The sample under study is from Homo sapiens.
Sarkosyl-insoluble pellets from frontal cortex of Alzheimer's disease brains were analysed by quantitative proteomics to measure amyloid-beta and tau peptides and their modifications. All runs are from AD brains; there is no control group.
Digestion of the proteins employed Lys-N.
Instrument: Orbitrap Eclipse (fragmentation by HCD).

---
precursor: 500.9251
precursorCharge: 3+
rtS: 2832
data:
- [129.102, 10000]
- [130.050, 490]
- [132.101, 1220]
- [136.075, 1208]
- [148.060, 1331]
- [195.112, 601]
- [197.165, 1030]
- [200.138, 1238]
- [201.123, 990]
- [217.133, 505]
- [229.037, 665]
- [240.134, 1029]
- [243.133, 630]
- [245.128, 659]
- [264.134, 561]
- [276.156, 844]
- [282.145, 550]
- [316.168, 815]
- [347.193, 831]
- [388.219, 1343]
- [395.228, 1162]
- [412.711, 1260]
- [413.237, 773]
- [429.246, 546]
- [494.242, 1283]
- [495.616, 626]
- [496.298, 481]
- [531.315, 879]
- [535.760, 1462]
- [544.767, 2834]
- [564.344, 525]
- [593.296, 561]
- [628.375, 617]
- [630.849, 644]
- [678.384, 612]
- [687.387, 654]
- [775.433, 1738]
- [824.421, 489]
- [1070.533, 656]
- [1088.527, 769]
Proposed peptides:
1. KRPNPC(cam)AYTPPSL 99%
Mods: carbamidomethylation on C6
Molecular formula: C66H105N19O19S
Cleavages seen: 6 of 12
Protein: Protein phosphatase 1 regulatory subunit 1B (PPP1R1B, Q9UD71)
Neutral mass: 1499.753 Da
Ion assignments:
* 132.101 = y1
* 136.075 = immonium Y
* 201.123 = y2-H2O
* 264.134 = int(PPS-H2O)
* 282.145 = int(PPS)
* 395.228 = y4-H2O
* 412.711 = b7 2+
* 413.237 = y4
* 494.242 = b8 2+
* 496.298 = b4
* 535.760 = b9-H2O 2+
* 544.767 = b9 2+
* 593.296 = b10 2+
* 824.421 = b7
* 1088.527 = b9
Probably mixed in: KIEVEKPFAIAKE (3+, m/z 501.29): y1 148.060, y2 276.156, y3 347.193, y5 531.315, y6 678.384, y7 775.433